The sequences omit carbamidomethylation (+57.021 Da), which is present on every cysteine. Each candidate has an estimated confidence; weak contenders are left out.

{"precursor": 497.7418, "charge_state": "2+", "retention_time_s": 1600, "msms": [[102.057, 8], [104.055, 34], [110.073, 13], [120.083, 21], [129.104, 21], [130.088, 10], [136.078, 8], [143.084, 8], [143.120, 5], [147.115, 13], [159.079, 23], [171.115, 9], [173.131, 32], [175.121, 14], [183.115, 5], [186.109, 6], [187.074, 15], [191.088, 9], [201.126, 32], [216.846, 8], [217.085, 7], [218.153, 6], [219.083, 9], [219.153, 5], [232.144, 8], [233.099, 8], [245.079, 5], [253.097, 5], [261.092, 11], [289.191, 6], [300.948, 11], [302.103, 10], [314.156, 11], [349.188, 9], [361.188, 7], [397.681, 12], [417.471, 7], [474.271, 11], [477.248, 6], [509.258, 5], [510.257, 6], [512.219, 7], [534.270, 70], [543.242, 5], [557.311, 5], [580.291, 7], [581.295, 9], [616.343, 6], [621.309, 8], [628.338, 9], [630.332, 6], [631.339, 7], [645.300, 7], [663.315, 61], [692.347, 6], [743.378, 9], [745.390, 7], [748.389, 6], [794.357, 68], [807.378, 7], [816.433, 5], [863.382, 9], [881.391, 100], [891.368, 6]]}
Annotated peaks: 175.121 y(1)+ +R | 349.188 y(3)+ +SS | 477.248 y(4)+ +Q | 534.270 y(5)+ +G | 663.315 y(6)+ +E | 794.357 y(7)+ +M | 397.681 y(7)++ | 881.391 y(8)+ +S | 201.126 b(2)+ +IS | 645.300 y(6)-H2O+ | 863.382 y(8)-H2O+ | 183.115 b(2)-H2O+ | 314.156 b(3)-H2O+ | 173.131 a(2)+ | 159.079 int EG-CO | 187.074 int EG | 191.088 int SM-CO | 219.083 int SM | 233.099 int ME-CO | 261.092 int ME | 102.057 immonium E | 104.055 immonium M
Rank 1: ISMEGQSSR (99%)
Calculated mass: 993.4549 Da
Mass error: +14.2 ppm
Matched intensity: 62%
Protein: YhgE/Pip domain-containing protein (RAK27_01965, A0AAW9K0X0)
Residues: 666-674
Protein's organism: Carnobacterium maltaromaticum
Measured neutral mass: 993.469 Da
Order not shown by the fragments: none

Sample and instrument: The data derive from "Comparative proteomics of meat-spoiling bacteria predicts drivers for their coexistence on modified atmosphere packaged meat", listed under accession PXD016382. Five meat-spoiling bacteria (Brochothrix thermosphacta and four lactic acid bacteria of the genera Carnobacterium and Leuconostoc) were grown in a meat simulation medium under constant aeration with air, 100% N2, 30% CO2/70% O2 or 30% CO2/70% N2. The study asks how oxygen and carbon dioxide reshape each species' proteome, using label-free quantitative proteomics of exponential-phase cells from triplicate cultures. Recorded for this sample: material: bacterial cells; medium: meat simulation medium; time: exponential growth phase. Proteins were subjected to digestion with trypsin. Instrument: Q Exactive HF-X; fragmentation: HCD.